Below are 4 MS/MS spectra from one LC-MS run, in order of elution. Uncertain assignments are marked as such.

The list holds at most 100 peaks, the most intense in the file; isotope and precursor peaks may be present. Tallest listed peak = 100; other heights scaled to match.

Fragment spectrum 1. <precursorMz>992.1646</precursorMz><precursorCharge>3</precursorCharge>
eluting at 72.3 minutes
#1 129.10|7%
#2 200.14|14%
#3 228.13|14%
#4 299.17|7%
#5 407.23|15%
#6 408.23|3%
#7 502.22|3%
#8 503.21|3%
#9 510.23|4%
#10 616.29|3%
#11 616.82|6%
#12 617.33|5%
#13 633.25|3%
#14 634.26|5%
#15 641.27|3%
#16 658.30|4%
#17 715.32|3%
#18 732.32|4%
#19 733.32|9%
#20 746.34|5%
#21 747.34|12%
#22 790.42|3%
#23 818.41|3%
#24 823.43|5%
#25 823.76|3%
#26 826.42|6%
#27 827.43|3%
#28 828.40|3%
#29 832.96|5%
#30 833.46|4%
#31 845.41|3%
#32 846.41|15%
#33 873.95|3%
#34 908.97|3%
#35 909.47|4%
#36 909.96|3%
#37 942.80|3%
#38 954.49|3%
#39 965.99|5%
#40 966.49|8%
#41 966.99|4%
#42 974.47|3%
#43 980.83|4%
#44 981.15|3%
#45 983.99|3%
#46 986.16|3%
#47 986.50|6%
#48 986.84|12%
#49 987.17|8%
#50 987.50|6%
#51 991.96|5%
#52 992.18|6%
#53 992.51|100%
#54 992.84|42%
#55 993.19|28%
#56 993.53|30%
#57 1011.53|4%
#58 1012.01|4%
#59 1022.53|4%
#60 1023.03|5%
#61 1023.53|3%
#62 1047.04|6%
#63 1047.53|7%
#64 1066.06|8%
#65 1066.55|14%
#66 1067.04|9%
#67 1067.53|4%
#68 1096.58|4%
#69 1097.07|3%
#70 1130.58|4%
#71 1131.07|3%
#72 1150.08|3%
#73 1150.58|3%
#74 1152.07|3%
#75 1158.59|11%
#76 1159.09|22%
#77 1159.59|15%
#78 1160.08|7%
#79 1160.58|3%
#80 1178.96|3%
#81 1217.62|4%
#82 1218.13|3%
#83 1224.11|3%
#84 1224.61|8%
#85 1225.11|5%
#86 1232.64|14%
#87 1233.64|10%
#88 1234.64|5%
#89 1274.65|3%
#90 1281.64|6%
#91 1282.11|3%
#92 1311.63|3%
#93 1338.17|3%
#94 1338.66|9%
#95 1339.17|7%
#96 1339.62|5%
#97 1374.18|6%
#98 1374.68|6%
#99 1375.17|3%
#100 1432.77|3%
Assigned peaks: y1-H2O = 129.10; a2 = 200.14; b2 = 228.13; b3 = 299.17; y3 = 407.23; y3 isotope = 408.23; b5-NH3 = 510.23; y11++ = 616.82; y11++ isotope = 617.33; b6-NH3 = 641.27; b6 = 658.30; b7 = 715.32; y18++ = 908.97; y18++ isotope = 909.47; y18++ 2nd isotope = 909.96; y19++ = 965.99; y19++ isotope = 966.49; y19++ 2nd isotope = 966.99; parent-NH3+++ = 986.16; parent-NH3+++ isotope = 986.50; parent-NH3+++ 2nd isotope = 986.84; parent-NH3+++ 3rd isotope = 987.17; y20++ = 1022.53; y20++ isotope = 1023.03; y20++ 2nd isotope = 1023.53; y23-NH3++ = 1150.08; y23-NH3++ isotope = 1150.58; y23++ = 1158.59; y23++ isotope = 1159.09; y23++ 2nd isotope = 1159.59; y24++ = 1224.11; y24++ isotope = 1224.61; y24++ 2nd isotope = 1225.11; y11 = 1232.64; y11 isotope = 1233.64; y11 2nd isotope = 1234.64; y13 = 1432.77
Candidates:
#1 NLANNMGQSLNAGNAASLPGKC(cam)GVNIPYK selected as M+1, probability 0.95
Modifications: carbamidomethylation on C22
Theoretical neutral mass: 2972.4597 Da
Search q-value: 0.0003

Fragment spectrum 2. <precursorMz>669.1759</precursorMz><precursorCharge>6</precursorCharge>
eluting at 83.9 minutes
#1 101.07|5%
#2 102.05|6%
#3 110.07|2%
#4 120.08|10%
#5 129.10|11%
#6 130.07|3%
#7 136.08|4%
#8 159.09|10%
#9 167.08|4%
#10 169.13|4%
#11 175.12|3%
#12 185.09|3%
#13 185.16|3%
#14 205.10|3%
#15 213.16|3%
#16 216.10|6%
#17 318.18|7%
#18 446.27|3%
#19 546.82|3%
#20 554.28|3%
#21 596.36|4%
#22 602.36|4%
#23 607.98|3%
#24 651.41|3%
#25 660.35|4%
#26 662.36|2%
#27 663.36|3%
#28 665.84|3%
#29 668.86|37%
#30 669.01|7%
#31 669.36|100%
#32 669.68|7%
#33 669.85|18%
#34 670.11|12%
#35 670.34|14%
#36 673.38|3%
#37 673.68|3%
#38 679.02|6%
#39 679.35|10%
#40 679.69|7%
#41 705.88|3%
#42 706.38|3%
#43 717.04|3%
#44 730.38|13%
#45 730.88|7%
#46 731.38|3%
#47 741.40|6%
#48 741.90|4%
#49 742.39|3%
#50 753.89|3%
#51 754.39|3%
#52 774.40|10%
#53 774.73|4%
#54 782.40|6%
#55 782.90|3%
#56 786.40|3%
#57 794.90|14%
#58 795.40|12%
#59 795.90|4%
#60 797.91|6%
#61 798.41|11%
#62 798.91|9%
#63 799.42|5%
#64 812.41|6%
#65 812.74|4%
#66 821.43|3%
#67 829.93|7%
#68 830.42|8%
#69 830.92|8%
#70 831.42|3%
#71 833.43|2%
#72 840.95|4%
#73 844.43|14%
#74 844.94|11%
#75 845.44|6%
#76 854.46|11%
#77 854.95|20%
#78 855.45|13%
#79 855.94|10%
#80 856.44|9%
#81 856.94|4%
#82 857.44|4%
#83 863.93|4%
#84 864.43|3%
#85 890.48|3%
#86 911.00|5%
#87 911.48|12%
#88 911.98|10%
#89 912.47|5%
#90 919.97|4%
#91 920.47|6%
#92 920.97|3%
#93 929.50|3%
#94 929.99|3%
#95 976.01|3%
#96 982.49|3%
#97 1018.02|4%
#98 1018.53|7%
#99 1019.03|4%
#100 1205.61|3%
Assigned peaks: Q immonium = 101.07; E immonium = 102.05; F immonium = 120.08; W immonium = 159.09; y1 = 175.12; y4 = 446.27; y6 = 602.36; b15++ = 798.41; b15++ isotope = 798.91; y15-NH3++ = 821.43; y15++ = 829.93; y15++ isotope = 830.42; y15++ 2nd isotope = 830.92; y15++ 3rd isotope = 831.42; y8 = 833.43; b16++ = 854.95; b16++ isotope = 855.45; b17++ = 911.48; b18++ = 976.01; b19-NH3++ = 1018.02; b19-NH3++ isotope = 1018.53; b19-NH3++ 2nd isotope = 1019.03; y11 = 1205.61
Candidates:
#1 LNALKPDN(deam)RIESEGGLIETWNPNNKPFQC(cam)AGVALSR, probability 0.55
#2 LNALKPDNRIESEGGLIETWN(deam)PNNKPFQC(cam)AGVALSR, probability 0.10
#3 LNALKPDNRIESEGGLIETWNPNNKPFQC(cam)AGVALSR selected as M+1, probability 0.05
#4 anything else, probability 0.30

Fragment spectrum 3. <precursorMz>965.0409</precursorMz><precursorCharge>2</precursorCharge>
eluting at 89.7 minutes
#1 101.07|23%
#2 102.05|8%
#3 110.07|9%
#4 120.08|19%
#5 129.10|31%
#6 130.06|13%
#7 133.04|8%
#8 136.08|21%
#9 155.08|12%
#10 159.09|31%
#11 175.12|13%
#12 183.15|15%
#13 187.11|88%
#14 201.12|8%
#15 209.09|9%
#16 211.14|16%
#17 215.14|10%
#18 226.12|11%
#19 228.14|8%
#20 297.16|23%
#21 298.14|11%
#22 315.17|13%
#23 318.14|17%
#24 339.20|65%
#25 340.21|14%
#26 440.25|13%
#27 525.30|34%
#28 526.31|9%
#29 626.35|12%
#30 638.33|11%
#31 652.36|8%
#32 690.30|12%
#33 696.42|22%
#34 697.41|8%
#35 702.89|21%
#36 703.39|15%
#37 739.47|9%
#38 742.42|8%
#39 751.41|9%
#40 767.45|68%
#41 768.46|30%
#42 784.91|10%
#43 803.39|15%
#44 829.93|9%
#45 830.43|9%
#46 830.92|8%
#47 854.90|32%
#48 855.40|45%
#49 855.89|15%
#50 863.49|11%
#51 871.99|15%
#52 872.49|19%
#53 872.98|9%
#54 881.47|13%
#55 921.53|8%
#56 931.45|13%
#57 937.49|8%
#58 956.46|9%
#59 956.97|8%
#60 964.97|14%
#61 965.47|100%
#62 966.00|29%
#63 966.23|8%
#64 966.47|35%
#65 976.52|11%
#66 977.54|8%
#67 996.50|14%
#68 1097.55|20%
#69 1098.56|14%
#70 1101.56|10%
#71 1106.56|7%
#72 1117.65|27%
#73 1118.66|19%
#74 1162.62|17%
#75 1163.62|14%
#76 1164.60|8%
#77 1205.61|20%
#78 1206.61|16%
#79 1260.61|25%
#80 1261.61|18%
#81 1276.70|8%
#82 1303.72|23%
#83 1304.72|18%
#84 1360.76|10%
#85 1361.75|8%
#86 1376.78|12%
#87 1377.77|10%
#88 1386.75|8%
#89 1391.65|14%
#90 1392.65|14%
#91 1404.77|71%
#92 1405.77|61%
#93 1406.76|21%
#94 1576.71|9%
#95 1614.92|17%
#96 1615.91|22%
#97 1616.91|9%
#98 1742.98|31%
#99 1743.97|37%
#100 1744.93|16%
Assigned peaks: Q immonium = 101.07; W immonium = 159.09; y2 = 187.11; int(APG) = 226.12; int(GVA) = 228.14; y3-H2O = 297.16; y3-NH3 = 298.14; y3 = 315.17; int(PIQ) = 339.20; int(PIQ) isotope = 340.21; int(TPIQ) = 440.25; y5 = 525.30; y5 isotope = 526.31; y6 = 626.35; int(PGPVWT) = 638.33; b13++ = 652.36; b7 = 696.42; b14++ = 702.89; b14++ isotope = 703.39; b15-H2O++ = 742.42; b15++ = 751.41; b8 = 767.45; b8 isotope = 768.46; b17-NH3++ = 863.49; b17++ = 871.99; b17++ isotope = 872.49; b10 = 921.53; b12 = 1117.65; b12 isotope = 1118.66; y11 = 1162.62; y11 isotope = 1163.62; b13 = 1303.72; b13 isotope = 1304.72; a14 = 1376.78; a14 isotope = 1377.77; b14-H2O = 1386.75; b14 = 1404.77; b14 isotope = 1405.77; b16 = 1614.92; b16 isotope = 1615.91; b16 2nd isotope = 1616.91; b17 = 1742.98
Candidates:
#1 GIRVNGVAPGPVWTPIQPA, probability 0.99
Modifications: none
Theoretical neutral mass: 1928.0632 Da
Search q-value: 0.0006
Termini: one end was not made by the enzyme

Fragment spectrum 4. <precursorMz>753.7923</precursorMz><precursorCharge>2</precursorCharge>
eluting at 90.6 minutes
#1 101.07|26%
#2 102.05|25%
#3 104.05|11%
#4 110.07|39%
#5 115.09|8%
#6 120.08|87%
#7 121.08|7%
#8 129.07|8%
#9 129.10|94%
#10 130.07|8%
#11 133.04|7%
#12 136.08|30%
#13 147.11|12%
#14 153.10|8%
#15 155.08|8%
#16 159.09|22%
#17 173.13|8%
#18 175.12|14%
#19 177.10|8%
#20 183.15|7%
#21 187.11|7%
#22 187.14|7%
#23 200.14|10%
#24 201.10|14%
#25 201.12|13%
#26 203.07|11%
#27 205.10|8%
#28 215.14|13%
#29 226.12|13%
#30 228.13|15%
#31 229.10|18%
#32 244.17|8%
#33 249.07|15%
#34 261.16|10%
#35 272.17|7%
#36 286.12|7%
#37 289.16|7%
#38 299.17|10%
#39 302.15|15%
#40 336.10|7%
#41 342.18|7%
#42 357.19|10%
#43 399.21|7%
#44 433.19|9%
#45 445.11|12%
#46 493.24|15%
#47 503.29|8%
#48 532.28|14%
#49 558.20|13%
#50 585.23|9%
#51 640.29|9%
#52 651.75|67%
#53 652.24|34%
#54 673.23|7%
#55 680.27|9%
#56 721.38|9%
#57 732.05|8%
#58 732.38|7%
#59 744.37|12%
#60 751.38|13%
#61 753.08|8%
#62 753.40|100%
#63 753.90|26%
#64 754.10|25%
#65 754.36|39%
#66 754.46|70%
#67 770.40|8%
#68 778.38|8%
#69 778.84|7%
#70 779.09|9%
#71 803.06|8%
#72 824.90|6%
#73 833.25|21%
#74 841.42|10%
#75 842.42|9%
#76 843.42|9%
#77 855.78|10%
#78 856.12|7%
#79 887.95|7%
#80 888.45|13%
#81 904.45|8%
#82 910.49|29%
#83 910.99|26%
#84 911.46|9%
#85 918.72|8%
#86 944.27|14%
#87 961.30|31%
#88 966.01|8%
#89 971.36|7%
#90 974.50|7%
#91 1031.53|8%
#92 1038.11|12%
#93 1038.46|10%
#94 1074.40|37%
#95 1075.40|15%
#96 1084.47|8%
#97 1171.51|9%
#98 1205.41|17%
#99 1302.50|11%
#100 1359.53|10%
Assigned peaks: Q immonium = 101.07; M immonium = 104.05; F immonium = 120.08; F immonium isotope = 121.08; C(cam) immonium = 133.04; a2 = 177.10; b2 = 205.10; y2 = 249.07; int(GPM) = 286.12; b3 = 302.15; y3 = 336.10; int(GPMI) = 399.21; b4 = 433.19; y6 = 673.23; y7 = 833.25; y8-NH3 = 944.27; y8 = 961.30; b8 = 971.36; y9 = 1074.40; y9 isotope = 1075.40; b9 = 1084.47; y11 = 1302.50; y12 = 1359.53
Candidates:
#1 FGPMIQC(cam)DLSSDD, carrying a sodium ion in place of a proton (+21.982 Da) at an undetermined site, probability 0.90

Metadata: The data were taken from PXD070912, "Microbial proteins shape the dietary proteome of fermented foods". Experimental condition: material: tempeh; extract: SDS lysate, S-Trap tryptic peptides. Protease: trypsin. The peptide ions were fragmented by HCD; the mass spectrometer was Orbitrap Exploris 480.